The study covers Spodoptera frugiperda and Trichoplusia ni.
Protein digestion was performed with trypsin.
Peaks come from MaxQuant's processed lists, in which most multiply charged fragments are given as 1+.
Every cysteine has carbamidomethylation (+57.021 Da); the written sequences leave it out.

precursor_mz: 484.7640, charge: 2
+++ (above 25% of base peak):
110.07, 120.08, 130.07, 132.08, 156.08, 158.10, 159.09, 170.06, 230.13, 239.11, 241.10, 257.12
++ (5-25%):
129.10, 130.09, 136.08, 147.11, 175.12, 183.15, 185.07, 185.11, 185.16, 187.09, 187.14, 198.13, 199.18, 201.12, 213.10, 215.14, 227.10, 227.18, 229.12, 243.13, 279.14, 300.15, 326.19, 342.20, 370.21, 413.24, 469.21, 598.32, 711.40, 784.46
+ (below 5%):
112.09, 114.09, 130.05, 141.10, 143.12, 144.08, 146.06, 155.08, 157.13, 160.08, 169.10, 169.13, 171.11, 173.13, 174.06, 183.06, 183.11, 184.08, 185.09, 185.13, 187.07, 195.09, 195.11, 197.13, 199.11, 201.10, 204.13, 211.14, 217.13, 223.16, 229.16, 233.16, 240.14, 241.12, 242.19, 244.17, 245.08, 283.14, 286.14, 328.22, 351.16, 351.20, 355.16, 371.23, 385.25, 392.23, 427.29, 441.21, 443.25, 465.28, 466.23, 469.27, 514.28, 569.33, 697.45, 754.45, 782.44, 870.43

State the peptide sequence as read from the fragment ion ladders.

Taking the precursor at m/z 484.7640 with its charge of 2+, we get a neutral mass of 967.513 Da.

With water plus a proton (19.018) as the starting point, the y ladder from the C-terminus reads:
y1 156.08: +137.06 = H
y2 257.12: +101.04 = T
y3 370.21: +113.09 = L/I
y5 598.32: +228.11 = possibly D + L/I, or E + V, or M + P
y6 711.40: +113.08 = L/I
y7 782.44: +71.04 = A
What is left from the last y ion to MH+: 186.08 = W

What the steps support is WAL[gap 228.11]LTH; they leave the rest open. L = Leu or Ile.

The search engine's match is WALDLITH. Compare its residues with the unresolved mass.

- DL: calculated 228.111, observed 228.11
Whole peptide: calculated 967.513 Da, measured 967.513.

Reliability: 99%
Assignments:
ion	m/z
imm H	110.07
y1	156.08
internal AL-CO	157.13
imm W	159.09
internal AL	185.13
internal IT-CO	187.14
internal IT-H2O	197.13
internal LI-CO	199.18
internal LD-CO	201.12
internal IT	215.14
internal LI	227.18
internal LD	229.12
a2	230.13
y2-H2O	239.11
y2	257.12
internal ALD	300.15
internal LIT	328.22
internal LDL	342.20
y3	370.21
internal ALDL	413.24
internal DLIT	443.25
y4-H2O	465.28
y5	598.32
y6	711.40
y7	782.44